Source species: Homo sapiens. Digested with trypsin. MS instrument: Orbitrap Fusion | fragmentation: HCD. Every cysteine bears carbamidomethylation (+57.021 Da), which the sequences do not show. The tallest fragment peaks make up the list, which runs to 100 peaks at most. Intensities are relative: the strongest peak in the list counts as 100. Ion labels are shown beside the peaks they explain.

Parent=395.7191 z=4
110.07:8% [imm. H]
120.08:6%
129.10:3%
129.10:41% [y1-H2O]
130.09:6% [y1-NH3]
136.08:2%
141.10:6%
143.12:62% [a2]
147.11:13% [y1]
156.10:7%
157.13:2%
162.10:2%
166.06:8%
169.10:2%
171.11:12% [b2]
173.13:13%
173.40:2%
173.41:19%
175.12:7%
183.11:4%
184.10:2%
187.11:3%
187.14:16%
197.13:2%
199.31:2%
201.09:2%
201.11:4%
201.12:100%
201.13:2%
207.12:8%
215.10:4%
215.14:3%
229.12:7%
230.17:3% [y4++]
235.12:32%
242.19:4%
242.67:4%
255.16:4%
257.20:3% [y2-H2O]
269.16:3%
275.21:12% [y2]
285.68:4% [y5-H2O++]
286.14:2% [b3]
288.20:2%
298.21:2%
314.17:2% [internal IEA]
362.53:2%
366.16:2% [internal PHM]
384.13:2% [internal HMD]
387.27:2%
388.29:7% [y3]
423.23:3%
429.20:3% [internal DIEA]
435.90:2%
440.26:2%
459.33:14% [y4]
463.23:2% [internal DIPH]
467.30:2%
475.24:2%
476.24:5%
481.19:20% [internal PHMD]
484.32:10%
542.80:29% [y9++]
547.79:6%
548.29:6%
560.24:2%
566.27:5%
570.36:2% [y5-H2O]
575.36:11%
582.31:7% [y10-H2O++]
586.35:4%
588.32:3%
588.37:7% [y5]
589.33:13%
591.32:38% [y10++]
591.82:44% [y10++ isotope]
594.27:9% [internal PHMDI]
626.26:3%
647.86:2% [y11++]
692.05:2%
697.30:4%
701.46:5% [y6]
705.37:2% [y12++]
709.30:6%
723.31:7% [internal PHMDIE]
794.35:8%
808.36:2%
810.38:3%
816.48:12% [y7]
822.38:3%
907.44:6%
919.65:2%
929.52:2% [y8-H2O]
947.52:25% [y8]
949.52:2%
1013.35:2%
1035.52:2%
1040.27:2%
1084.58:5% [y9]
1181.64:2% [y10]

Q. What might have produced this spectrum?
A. AVDIPHMDIEALKK
ID confidence: 0.99

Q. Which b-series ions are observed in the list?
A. b2 and b3.

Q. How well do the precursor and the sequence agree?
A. The error is +2.1 ppm relative to the theoretical m/z of 395.7183.

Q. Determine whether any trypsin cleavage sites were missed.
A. Yes, 1: after K13.